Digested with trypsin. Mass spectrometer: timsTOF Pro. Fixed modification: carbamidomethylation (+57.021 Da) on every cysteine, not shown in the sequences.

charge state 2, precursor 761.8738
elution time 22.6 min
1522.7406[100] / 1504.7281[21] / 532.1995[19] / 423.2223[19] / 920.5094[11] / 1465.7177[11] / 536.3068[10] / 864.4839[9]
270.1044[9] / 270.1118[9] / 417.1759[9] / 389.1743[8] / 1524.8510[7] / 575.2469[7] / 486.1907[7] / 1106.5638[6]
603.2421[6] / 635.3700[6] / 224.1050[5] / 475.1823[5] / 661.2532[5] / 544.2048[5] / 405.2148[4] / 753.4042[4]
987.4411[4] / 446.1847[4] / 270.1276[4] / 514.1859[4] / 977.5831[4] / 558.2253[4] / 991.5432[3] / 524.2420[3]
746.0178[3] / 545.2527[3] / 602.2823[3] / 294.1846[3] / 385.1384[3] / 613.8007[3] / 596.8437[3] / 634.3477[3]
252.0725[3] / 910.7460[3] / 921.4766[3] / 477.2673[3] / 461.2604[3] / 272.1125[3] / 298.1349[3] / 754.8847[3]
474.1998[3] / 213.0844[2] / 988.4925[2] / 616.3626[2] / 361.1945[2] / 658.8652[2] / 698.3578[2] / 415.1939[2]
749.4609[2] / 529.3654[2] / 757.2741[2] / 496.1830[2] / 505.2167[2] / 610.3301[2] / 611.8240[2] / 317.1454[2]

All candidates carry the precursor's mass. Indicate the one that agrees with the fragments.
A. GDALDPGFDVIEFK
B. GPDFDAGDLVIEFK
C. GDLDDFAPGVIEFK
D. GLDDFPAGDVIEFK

Option B, GPDFDAGDLVIEFK. Ion matches (b and y): 6 for A, 13 for B, 6 for C and 6 for D.

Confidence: 99%
Fragment matches: prec (1522.7406) | b5 (532.1995) | y3 (423.2223) | y8 (920.5094) | y13 (1465.7177) | y4 (536.3068) | b3 (270.1118) | b4 (417.1759) | a6 (575.2469) | y10 (1106.5638) | b6 (603.2421) | y5 (635.3700) | int PDFD (475.1823) | y3-H2O (405.2148) | b10 (987.4411) | b5-H2O (514.1859) | y9 (991.5432) | y2 (294.1846) | b8-H2O (757.2741)
Probably co-isolated: STQEVITFENLLK (2+, m/z 761.41): b3 (317.1454) | b4 (446.1847) | b5 (545.2527) | y5 (616.3626) | y7 (864.4839)